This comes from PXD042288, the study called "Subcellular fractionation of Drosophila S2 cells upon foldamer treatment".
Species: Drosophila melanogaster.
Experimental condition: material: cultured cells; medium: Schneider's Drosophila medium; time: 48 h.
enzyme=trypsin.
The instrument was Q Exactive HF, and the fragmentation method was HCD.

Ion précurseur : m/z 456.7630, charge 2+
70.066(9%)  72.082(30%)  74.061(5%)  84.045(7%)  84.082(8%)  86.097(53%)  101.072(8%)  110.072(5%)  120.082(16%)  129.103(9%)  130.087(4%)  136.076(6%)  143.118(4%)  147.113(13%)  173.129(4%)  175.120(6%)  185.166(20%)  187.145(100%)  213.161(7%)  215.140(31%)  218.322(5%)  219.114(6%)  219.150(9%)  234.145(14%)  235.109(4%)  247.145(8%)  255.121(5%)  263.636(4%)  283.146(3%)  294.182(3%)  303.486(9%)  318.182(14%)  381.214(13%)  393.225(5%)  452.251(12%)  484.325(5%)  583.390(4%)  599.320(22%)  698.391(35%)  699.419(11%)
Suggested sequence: TLVFAFSK [0.99]
Formula: C45H69N9O11
Mass error: -0.2 ppm
Backbone bonds with an ion: 6 of 7
Observed mass: 911.511 Da
Residues whose order the peaks leave open: T1-L2
What each peak is: [(187.145, "a2"), (86.097, "imm L/I"), (698.391, "y6"), (215.140, "b2"), (72.082, "imm V"), (599.320, "y5"), (185.166, "internal LV-CO"), (120.082, "imm F"), (234.145, "y2"), (318.182, "internal VFA"), (381.214, "y3"), (147.113, "y1"), (452.251, "y4"), (129.103, "y1-H2O"), (219.150, "internal VF-CO"), (84.082, "imm K-NH3"), (247.145, "internal VF"), (213.161, "internal LV"), (219.114, "internal FA"), (74.061, "a1"), (130.087, "y1-NH3"), (235.109, "internal FS")]